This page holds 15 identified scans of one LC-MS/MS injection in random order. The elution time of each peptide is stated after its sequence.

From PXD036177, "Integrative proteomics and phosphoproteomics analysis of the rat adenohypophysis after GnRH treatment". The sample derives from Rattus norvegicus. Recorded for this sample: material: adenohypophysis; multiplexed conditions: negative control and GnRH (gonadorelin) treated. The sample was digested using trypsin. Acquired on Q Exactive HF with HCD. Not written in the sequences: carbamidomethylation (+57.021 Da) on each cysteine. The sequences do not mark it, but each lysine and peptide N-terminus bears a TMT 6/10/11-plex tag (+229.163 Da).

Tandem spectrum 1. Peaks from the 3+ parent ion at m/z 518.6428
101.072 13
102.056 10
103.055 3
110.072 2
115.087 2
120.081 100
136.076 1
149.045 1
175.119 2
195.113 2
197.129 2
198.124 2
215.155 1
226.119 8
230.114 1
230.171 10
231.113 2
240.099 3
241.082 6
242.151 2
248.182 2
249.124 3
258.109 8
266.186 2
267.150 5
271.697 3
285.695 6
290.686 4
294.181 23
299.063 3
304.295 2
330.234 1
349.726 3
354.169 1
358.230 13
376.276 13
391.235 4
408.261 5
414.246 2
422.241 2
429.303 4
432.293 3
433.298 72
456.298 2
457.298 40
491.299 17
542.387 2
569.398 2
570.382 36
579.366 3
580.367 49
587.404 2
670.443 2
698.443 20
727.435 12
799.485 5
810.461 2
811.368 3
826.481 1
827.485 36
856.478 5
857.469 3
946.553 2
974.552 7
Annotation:
mz,ion
376.276,y1
433.298,y2
580.367,y3
290.686,y3++
727.435,y4
856.478,y5
358.230,b1
457.298,b2
570.382,b3
698.443,b4
827.485,b5
974.552,b6
810.461,b5-NH3
330.234,a1
429.303,a2
542.387,a3
670.443,a4
799.485,a5
946.553,a6
230.114,internal QE-CO
240.099,internal QE-H2O
242.151,internal IQ
258.109,internal QE
101.072,immonium Q
102.056,immonium E
120.081,immonium F
230.171,whole tag
Candidates, best first:
1. QVIQEFFGK, probability 99%
Eluted at 48.3 min

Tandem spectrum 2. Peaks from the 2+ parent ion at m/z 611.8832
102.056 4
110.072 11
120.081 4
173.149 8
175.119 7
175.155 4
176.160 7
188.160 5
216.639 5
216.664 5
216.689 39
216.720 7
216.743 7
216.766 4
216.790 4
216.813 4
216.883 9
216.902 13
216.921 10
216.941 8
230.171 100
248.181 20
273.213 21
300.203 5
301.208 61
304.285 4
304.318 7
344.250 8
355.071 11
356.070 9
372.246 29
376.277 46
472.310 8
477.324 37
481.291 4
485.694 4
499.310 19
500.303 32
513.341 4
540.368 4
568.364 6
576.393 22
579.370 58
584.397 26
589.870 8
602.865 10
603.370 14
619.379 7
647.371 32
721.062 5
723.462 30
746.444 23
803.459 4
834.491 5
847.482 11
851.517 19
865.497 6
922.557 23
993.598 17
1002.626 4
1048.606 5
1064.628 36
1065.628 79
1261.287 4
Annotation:
mz,ion
376.277,y1
477.324,y2
576.393,y3
723.462,y4
851.517,y5
922.557,y6
301.208,b1
372.246,b2
500.303,b3
647.371,b4
746.444,b5
847.482,b6
834.491,y5-NH3
273.213,a1
344.250,a2
472.310,a3
619.379,a4
603.370,precursor-NH3++
120.081,immonium F
230.171,whole tag
Candidates, best first:
1. AAQFVTK, probability 99%
Eluted at 29.9 min

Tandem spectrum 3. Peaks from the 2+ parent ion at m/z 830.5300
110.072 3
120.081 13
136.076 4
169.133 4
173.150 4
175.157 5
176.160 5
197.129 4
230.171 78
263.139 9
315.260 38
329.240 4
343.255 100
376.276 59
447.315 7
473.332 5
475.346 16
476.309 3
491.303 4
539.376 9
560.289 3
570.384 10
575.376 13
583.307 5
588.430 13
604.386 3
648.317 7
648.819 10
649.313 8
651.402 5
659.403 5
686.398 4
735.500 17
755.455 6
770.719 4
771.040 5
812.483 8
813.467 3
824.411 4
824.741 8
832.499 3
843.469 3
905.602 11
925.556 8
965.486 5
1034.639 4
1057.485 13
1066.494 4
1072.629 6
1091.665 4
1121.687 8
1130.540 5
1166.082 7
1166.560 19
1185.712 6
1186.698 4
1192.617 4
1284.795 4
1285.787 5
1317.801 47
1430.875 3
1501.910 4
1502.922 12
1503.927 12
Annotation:
mz,ion
376.276,y1
475.346,y2
588.430,y3
735.500,y4
905.602,y6
1034.639,y7
1121.687,y8
1317.801,y10
659.403,y10++
343.255,b1
539.376,b3
755.455,b5
925.556,b7
1072.629,b8
1185.712,b9
315.260,a1
169.133,internal PV-CO
197.129,internal PV
583.307,internal PVSEGI
120.081,immonium F
230.171,whole tag
Candidates, best first:
1. LPVSEGIFLVK, probability 99%
Eluted at 50.9 min

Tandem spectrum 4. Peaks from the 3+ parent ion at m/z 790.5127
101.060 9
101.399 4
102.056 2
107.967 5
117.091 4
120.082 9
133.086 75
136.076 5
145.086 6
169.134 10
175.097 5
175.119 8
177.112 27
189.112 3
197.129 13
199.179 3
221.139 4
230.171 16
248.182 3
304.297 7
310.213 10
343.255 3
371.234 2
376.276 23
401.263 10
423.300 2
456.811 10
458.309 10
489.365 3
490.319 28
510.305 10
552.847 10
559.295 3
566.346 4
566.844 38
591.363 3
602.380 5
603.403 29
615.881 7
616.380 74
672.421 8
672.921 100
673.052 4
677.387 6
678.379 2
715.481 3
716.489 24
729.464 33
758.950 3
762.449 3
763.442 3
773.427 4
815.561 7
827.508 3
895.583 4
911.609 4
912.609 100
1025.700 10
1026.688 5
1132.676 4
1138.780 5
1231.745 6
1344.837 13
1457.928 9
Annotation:
mz,ion
376.276,y1
490.319,y2
603.403,y3
716.489,y4
815.561,y5
912.609,y6
456.811,y6++
1025.700,y7
1138.780,y8
401.263,b3++
510.305,b5++
1132.676,b6
566.844,b6++
1231.745,b7
616.380,b7++
1344.837,b8
672.921,b8++
1457.928,b9
729.464,b9++
895.583,y6-NH3
169.134,internal PV-CO
197.129,internal PV
310.213,internal LPV
423.300,internal VLLP
230.171,whole tag
Candidates, best first:
1. VKDSMLVLLPVLLNK, probability 99%
Eluted at 56.3 min

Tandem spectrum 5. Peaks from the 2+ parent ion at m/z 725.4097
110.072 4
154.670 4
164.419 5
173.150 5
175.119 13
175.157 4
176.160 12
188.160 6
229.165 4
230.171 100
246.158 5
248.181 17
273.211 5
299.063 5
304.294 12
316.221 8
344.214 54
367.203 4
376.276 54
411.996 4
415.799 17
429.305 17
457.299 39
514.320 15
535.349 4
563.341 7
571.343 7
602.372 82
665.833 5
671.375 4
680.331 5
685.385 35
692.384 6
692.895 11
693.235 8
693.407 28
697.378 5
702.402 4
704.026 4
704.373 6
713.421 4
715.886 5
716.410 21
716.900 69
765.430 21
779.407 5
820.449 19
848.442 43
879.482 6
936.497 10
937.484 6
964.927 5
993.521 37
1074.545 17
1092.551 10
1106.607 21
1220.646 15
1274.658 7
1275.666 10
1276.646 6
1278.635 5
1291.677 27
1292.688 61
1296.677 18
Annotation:
mz,ion
376.276,y1
602.372,y3
765.430,y4
879.482,y5
936.497,y6
993.521,y7
1106.607,y8
344.214,b1
457.299,b2
514.320,b3
571.343,b4
685.385,b5
848.442,b6
1074.545,b8
316.221,a1
429.305,a2
820.449,a6
716.410,precursor-H2O++
716.900,precursor-NH3++
230.171,whole tag
Candidates, best first:
1. NLGGNYPEK, probability 99%
Eluted at 26.0 min

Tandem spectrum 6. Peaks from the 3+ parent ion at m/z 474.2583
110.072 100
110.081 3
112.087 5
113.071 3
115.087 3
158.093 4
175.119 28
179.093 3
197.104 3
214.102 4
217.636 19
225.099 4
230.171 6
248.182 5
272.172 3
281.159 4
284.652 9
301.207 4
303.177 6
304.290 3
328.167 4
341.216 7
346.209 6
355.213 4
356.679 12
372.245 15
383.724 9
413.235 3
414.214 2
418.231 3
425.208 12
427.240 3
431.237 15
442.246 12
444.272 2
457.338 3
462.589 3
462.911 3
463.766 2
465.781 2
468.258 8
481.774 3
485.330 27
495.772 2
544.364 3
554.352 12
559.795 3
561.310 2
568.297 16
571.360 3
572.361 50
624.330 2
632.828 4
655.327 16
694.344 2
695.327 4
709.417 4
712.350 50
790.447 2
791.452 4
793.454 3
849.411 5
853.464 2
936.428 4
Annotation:
mz,ion
175.119,y1
303.177,y2
431.237,y3
568.297,y4
284.652,y4++
655.327,y5
328.167,y5++
712.350,y6
356.679,y6++
849.411,y7
425.208,y7++
936.428,y8
301.207,b1
372.245,b2
485.330,b3
572.361,b4
709.417,b5
355.213,b5++
383.724,b6++
853.464,b7
427.240,b7++
495.772,b8++
559.795,b9++
158.093,y1-NH3
414.214,y3-NH3
694.344,y6-H2O
695.327,y6-NH3
554.352,b4-H2O
346.209,b5-H2O++
418.231,b7-H2O++
457.338,a3
544.364,a4
468.258,precursor-H2O+++
197.104,internal SH-CO
225.099,internal SH
110.072,immonium H
112.087,immonium R-NH3
230.171,whole tag
Candidates, best first:
1. AALSHGSHQQR, probability 99%
Eluted at 5.3 min

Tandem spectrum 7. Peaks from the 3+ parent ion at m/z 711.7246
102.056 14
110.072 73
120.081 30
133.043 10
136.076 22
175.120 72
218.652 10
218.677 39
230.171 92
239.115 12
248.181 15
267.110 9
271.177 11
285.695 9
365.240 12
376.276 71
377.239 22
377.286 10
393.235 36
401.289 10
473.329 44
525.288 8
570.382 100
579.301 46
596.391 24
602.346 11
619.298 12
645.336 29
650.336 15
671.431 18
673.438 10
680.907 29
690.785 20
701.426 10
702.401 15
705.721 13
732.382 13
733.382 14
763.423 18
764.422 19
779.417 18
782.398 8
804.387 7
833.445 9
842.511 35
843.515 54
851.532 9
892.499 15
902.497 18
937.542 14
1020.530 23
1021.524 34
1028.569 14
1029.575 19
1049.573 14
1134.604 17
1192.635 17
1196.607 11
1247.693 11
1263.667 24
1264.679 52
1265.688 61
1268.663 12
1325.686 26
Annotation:
mz,ion
376.276,y1
473.329,y2
570.382,y3
285.695,y3++
671.431,y4
937.542,y6
377.239,b1
602.346,b3
701.426,b4
902.497,b6
1049.573,b7
1325.686,b9
782.398,b11++
705.721,precursor-H2O+++
102.056,immonium E
110.072,immonium H
120.081,immonium F
230.171,whole tag
Candidates, best first:
1. FPQVSNFFEHTPPK, probability 99%
Eluted at 47.2 min

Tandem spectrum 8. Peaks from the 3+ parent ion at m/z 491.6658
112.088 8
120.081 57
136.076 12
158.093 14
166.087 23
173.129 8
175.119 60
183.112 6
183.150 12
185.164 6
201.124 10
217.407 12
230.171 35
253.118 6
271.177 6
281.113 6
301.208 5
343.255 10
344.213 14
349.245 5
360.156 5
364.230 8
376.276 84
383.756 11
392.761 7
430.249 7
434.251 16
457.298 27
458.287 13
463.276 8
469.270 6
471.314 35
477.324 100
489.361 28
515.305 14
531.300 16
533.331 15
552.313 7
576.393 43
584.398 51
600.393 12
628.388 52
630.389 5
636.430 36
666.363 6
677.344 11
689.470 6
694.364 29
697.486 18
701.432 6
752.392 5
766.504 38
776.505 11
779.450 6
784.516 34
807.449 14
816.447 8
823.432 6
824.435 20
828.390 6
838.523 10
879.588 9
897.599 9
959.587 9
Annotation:
mz,ion
376.276,y1
477.324,y2
576.393,y3
689.470,y4
776.505,y5
343.255,b1
471.314,b2
584.398,b3
697.486,b4
784.516,b5
897.599,b6
766.504,b5-H2O
879.588,b6-H2O
230.171,whole tag
Candidates, best first:
1. LQLLSLVTK, probability 99%
Eluted at 52.0 min

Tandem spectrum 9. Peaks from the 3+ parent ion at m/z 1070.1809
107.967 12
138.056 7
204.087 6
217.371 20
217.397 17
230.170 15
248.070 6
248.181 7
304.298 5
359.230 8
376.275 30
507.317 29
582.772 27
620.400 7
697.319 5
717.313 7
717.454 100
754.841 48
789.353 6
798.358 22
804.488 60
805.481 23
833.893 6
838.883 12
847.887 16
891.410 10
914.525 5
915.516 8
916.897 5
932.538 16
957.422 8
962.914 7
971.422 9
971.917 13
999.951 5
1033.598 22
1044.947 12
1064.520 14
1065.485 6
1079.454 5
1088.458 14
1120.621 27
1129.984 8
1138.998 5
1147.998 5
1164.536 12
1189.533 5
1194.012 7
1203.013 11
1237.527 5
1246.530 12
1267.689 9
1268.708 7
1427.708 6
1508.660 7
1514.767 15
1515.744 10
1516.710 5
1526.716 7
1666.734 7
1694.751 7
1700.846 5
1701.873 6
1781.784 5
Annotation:
mz,ion
376.275,y1
507.317,y2
620.400,y3
717.454,y4
359.230,y4++
804.488,y5
932.538,y6
1033.598,y7
1120.621,y8
1267.689,y9
1427.708,y10
1514.767,y11
1700.846,y13
1164.536,b7
582.772,b7++
697.319,b9++
1508.660,b10
754.841,b10++
798.358,b11++
1694.751,b12
847.887,b12++
1781.784,b13
891.410,b13++
971.422,b14++
1044.947,b15++
1088.458,b16++
1138.998,b17++
1203.013,b18++
1246.530,b19++
914.525,y6-H2O
915.516,y6-NH3
789.353,b11-H2O++
838.883,b12-H2O++
962.914,b14-NH3++
1079.454,b16-H2O++
1129.984,b17-H2O++
1194.012,b18-H2O++
1237.527,b19-H2O++
1064.520,precursor-NH3+++
248.070,internal SC
230.170,whole tag
971.917,b14++ 13C
Candidates, best first:
1. TLRECCDTQDSVSCFSTQSPLMK, probability 99%
Eluted at 40.2 min

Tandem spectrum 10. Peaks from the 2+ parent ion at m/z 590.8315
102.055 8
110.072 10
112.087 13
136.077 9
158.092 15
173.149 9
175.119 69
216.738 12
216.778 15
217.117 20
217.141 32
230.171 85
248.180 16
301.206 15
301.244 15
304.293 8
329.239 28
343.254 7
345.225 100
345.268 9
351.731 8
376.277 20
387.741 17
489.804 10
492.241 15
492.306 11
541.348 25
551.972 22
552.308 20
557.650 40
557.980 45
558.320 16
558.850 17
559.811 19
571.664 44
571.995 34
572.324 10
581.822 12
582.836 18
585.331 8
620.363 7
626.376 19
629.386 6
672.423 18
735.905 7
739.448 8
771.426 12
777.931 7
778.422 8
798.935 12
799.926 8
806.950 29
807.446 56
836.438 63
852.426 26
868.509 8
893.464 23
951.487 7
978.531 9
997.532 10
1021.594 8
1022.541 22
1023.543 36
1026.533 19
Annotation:
mz,ion
175.119,y1
345.225,y3
852.426,y7
329.239,b1
492.306,b2
620.363,b3
836.438,b5
893.464,b6
158.092,y1-NH3
301.244,a1
581.822,precursor-H2O++
112.087,immonium R-NH3
136.077,immonium Y
230.171,whole tag
Candidates, best first:
1. VYQTDGLR, probability 99%
Eluted at 23.5 min

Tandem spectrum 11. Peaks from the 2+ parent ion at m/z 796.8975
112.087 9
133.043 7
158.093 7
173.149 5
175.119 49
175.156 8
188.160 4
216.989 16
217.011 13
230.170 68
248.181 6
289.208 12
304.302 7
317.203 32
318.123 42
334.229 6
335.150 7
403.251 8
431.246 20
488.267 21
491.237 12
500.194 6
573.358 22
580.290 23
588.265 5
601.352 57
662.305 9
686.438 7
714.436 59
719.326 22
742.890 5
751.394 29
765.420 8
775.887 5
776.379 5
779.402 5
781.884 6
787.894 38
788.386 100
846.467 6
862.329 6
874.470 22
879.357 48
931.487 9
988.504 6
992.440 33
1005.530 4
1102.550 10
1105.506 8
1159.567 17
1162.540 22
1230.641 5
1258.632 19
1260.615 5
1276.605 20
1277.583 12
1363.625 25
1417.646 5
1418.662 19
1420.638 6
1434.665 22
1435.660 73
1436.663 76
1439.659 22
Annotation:
mz,ion
175.119,y1
335.150,y2
491.237,y4
662.305,y6
719.326,y7
879.357,y8
992.440,y9
1162.540,y11
1276.605,y12
317.203,b1
431.246,b2
488.267,b3
601.352,b4
714.436,b5
874.470,b6
931.487,b7
988.504,b8
1102.550,b9
1159.567,b10
1258.632,b11
1418.662,b12
158.093,y1-NH3
318.123,y2-NH3
862.329,y8-NH3
289.208,a1
403.251,a2
573.358,a4
686.438,a5
846.467,a6
1230.641,a11
787.894,precursor-H2O++
788.386,precursor-NH3++
112.087,immonium R-NH3
133.043,immonium C(cam)
230.170,whole tag
Candidates, best first:
1. SNGLICGGNGVCR, probability 99%
Eluted at 23.3 min

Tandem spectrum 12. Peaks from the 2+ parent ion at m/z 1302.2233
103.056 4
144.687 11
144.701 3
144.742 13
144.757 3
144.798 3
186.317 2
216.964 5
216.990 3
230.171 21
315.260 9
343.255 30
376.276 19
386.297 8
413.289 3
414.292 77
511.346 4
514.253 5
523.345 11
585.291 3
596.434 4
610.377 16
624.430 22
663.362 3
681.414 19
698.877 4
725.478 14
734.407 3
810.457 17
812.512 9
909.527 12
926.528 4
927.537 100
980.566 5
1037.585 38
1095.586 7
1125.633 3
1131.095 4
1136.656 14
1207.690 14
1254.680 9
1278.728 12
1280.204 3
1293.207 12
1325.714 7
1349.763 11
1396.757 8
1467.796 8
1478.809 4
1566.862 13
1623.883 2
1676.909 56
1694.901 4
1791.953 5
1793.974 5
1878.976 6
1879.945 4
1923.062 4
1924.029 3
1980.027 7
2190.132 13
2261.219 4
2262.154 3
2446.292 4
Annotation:
mz,ion
376.276,y1
523.345,y2
610.377,y3
681.414,y4
810.457,y5
909.527,y6
980.566,y7
1037.585,y8
1136.656,y9
1207.690,y10
1278.728,y11
1349.763,y12
1478.809,y13
1676.909,y15
1791.953,y16
1878.976,y17
1980.027,y18
2190.132,y20
1095.586,y20++
1131.095,y21++
343.255,b1
414.292,b2
511.346,b3
624.430,b4
725.478,b5
812.512,b6
927.537,b7
1125.633,b9
1254.680,b10
1325.714,b11
1396.757,b12
1467.796,b13
1566.862,b14
1623.883,b15
1793.974,b17
315.260,a1
386.297,a2
596.434,a4
1293.207,precursor-H2O++
514.253,internal PITSD
230.171,whole tag
Candidates, best first:
1. LAPITSDPTEAAAVGAVEASFK, probability 99%
Eluted at 50.7 min

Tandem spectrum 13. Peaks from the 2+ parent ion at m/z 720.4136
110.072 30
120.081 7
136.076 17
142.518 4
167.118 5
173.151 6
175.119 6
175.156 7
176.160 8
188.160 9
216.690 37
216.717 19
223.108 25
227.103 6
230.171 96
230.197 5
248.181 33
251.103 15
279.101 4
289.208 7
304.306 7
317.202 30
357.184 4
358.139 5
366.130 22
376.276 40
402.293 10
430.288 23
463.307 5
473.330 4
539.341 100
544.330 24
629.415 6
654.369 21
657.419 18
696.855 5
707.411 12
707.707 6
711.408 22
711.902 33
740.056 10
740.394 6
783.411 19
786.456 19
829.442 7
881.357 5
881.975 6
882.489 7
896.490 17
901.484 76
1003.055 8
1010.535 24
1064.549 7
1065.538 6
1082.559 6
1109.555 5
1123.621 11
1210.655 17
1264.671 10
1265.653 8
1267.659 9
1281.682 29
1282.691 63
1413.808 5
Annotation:
mz,ion
376.276,y1
539.341,y2
654.369,y3
783.411,y4
896.490,y5
1010.535,y6
1123.621,y7
317.202,b1
430.288,b2
544.330,b3
657.419,b4
786.456,b5
901.484,b6
1064.549,b7
289.208,a1
402.293,a2
629.415,a4
711.408,precursor-H2O++
711.902,precursor-NH3++
136.076,immonium Y
230.171,whole tag
Candidates, best first:
1. SLNLEDYK, probability 99%
Eluted at 40.4 min

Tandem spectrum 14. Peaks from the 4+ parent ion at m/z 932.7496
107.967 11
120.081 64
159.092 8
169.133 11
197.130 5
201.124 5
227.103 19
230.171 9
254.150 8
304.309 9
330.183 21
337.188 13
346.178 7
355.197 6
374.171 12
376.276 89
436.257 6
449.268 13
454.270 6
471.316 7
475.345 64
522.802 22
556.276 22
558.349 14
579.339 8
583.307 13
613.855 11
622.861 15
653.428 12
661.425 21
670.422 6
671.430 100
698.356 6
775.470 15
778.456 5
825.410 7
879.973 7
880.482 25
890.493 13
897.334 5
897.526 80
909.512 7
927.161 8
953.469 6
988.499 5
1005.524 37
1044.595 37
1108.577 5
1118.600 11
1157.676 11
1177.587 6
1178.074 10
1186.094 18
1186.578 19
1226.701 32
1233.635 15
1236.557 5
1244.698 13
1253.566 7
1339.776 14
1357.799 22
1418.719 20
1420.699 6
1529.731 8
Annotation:
mz,ion
376.276,y1
475.345,y2
661.425,y3
775.470,y4
890.493,y5
1005.524,y6
1118.600,y7
1233.635,y8
1418.719,y10
1186.094,y19++
471.316,b2
558.349,b3
671.430,b4
897.526,b6
1044.595,b7
1157.676,b8
1244.698,b9
1357.799,b10
988.499,y6-NH3
1529.731,y11-NH3
1177.587,y19-NH3++
653.428,b4-H2O
1226.701,b9-H2O
1339.776,b10-H2O
169.133,internal PV-CO
197.130,internal PV
201.124,internal LS
227.103,internal PE
254.150,internal PVG
355.197,internal PVGT
374.171,internal PEF
454.270,internal PVGTV
583.307,internal PVGTVE
120.081,immonium F
159.092,immonium W
230.171,whole tag
Candidates, best first:
1. QLSLPEFISLPVGTVENQQGQDIDDNWVK, probability 99%
Eluted at 55.6 min

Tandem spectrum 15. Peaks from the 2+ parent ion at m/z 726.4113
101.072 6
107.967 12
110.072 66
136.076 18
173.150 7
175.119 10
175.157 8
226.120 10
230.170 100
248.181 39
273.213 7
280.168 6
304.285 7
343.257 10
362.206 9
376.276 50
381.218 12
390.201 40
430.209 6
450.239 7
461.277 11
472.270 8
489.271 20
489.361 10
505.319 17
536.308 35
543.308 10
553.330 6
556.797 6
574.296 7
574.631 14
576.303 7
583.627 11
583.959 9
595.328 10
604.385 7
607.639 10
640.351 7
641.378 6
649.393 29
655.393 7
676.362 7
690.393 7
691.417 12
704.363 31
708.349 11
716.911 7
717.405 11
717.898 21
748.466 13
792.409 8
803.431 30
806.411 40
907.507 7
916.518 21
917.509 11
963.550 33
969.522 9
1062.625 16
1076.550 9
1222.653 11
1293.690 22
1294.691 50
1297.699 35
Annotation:
mz,ion
376.276,y1
536.308,y2
649.393,y3
748.466,y4
963.550,y6
1062.625,y7
390.201,b1
489.271,b2
576.303,b3
704.363,b4
803.431,b5
916.518,b6
1076.550,b7
362.206,a1
461.277,a2
717.405,precursor-H2O++
717.898,precursor-NH3++
101.072,immonium Q
230.170,whole tag
Candidates, best first:
1. CVSQVICK, probability 99%
Eluted at 31.6 min